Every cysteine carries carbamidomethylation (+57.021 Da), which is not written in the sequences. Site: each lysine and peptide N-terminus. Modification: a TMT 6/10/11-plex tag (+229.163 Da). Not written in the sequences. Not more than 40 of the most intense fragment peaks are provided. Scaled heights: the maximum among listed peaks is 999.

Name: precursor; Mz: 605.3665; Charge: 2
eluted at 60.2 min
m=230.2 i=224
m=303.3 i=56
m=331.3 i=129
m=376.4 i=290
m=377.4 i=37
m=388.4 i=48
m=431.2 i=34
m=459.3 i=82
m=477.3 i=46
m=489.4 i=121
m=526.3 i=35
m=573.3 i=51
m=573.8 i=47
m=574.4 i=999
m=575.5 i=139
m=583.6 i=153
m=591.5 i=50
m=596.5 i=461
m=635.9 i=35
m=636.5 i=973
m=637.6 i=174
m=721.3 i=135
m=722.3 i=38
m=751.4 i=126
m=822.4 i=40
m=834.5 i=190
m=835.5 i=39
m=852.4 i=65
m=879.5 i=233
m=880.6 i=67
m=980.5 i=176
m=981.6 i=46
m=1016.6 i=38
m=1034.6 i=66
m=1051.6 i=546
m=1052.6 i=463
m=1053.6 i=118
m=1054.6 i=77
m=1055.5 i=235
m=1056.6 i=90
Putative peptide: TGADFLK
Reliability: very high
Elemental formula: C50[13C]8H94N10[15N]2O15
Error: +1.1 ppm
Intensity explained: 62%
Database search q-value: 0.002
Observed mass: 1208.718 Da
Residues whose order the peaks leave open: none
What each peak is:
mz,ion
574.4,b4
636.5,y3
596.5,precursor-H2O²⁺
376.4,y1 or y4²⁺
879.5,y6
834.5,b6
637.6,y3 isotope
575.5,b4 isotope
721.3,b5
331.3,b1
751.4,y4
489.4,y2
459.3,b3
880.6,y6 isotope
303.3,a1
388.4,b2
822.4,y5
835.5,b6 isotope
722.3,b5 isotope

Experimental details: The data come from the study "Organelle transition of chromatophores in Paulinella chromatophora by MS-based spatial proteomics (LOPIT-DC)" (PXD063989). Species sampled: Paulinella chromatophora. Bead-beating lysis, differential centrifugation into 10 fractions plus lysate; protein aggregation capture with trypsin digestion; TMT 11-plex labelling and pooling; 8 peptide fractions by BioSPE PepFrac tips; Orbitrap Fusion Lumos. Sample details: material: cells; channels: 10 differential centrifugation fractions plus whole cell lysate. Protease for the digest: trypsin. Mass spectrometer: Orbitrap Fusion Lumos. Fragmentation method: CID. Low-resolution MS/MS; allow 0.5 m/z on fragment masses.